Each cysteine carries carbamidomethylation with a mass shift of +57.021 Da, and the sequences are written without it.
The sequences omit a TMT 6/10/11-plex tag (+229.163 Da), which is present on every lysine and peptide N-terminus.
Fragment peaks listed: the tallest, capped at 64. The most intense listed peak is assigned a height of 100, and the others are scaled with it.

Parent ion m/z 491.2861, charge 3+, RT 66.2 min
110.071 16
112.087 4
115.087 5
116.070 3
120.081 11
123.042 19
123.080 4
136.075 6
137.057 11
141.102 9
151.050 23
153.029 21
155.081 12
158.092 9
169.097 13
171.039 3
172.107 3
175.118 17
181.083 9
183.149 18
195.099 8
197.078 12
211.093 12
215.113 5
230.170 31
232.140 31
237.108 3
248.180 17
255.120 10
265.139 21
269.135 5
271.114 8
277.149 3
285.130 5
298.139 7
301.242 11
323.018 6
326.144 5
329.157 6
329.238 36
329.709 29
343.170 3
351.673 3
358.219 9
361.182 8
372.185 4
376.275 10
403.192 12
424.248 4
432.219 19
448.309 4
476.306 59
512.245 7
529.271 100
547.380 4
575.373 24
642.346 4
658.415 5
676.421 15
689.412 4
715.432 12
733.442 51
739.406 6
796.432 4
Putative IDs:
1) VFVTGPLPAEGR, 99%
Modifications: only the fixed ones | Formula: C65[13C]4H111N16[15N]O18 | Calculated monoisotopic mass: 1470.8398 Da | Matched intensity: 63% | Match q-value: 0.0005 | Protein match: Glyoxylate reductase/hydroxypyruvate reductase (Grhpr, Q91Z53) | Residues: 9-20 | Order not fixed by the main ion series: P6-L7
Annotated peaks:
- 112.087: imm R-NH3
- 120.081: imm F
- 141.102: int(PA-CO)
- 155.081: int(GP)
- 158.092: y1-NH3+
- 169.097: int(PA)
- 175.118: y1+
- 215.113: y2-NH3+
- 230.170: cleaved tag
- 232.140: y2+
- 265.139: y5++
- 298.139: int(PAE)
- 301.242: a1+
- 329.238: b1+
- 343.170: y3-H2O+
- 361.182: y3+
- 432.219: y4+
- 448.309: a2+
- 476.306: b2+
- 512.245: y5-NH3+
- 529.271: y5+
- 547.380: a3+
- 575.373: b3+
- 658.415: b4-H2O+
- 676.421: b4+
- 715.432: b5-H2O+
- 733.442: b5+
- 739.406: y7+
- 796.432: y8+

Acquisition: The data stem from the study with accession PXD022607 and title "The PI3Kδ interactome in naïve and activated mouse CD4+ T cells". The sample derives from Mus musculus. Sample details: material: CD4+ T cell blasts; extract: streptavidin affinity purification; mixed: p110δ-AviTag vs control pull-down, unstimulated vs TCR-stimulated. The digestion used trypsin. These are HCD spectra acquired on Q Exactive Plus.